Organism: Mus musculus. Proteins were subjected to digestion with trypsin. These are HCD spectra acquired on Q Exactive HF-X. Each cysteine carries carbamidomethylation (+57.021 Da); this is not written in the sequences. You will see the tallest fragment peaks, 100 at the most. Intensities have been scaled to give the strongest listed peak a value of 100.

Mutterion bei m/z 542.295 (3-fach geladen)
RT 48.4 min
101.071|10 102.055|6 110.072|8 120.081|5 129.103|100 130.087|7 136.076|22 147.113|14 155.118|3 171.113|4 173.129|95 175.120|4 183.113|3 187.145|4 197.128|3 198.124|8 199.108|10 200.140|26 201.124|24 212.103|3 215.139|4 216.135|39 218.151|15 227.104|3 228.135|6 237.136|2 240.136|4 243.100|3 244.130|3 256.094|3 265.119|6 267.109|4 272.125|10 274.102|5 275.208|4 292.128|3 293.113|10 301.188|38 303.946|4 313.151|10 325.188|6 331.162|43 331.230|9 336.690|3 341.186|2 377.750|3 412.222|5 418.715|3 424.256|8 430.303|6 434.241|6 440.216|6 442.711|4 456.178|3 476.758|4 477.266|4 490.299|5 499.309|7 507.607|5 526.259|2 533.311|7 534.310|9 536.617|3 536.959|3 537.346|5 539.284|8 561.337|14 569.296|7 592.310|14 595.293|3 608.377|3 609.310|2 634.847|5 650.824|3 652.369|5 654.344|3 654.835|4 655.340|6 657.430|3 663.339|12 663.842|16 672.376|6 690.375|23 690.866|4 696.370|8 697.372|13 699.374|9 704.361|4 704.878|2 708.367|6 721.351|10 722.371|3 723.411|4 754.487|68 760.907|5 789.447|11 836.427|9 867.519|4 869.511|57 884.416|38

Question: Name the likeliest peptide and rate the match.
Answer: NIEHTLQVEASQKK
Confidence: 99%
Also possible: n/a

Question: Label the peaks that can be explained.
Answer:
mz,ion
101.07,Imm-Q
102.06,Imm-E
110.07,Imm-H
129.10,y1-H2O
130.09,y1-NH3
147.11,y1
200.14,a2
228.14,b2
275.21,y2
336.69,y6-H2O²⁺
418.72,b7²⁺
490.30,y4
536.62,p-NH3³⁺
561.34,y5
634.85,y11²⁺
690.38,y6
690.87,y12-NH3²⁺
699.37,y12²⁺
708.37,b6
789.45,y7
836.43,b7
Likely interfering peptide: SIYEYQPGK/2 at m/z 542.77, with b2 201.12, y3 301.19, y5 592.31, y6 721.35, y7 884.42